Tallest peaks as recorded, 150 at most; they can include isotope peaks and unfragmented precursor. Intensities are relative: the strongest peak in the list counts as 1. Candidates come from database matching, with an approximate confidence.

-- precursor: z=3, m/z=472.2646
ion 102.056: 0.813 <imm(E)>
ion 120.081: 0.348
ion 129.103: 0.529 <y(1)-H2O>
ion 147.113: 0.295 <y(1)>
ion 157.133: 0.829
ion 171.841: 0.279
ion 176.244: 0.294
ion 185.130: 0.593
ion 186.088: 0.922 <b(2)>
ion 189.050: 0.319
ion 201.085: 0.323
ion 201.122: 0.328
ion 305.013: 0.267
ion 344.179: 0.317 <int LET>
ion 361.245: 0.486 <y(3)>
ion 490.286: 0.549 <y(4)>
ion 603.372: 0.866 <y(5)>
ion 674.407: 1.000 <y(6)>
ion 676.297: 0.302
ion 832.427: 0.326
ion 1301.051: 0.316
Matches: {"ANAELEIALETLK": "99%"}
Modifications: none
Calculated monoisotopic mass: 1413.7715 Da
Precursor mass error: +0.3 ppm
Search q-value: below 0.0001
Protein: Phosphoserine phosphatase RsbP (rsbP, O07014)
Location: 136-148
Precursor neutral mass: 1413.772 Da

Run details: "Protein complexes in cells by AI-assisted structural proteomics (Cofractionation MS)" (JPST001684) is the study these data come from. The sample was prepared from Bacillus subtilis subsp. subtilis str. 168. The sample: strain: 168. Enzymatic digestion was performed using trypsin. Mass spectrometer: Q Exactive.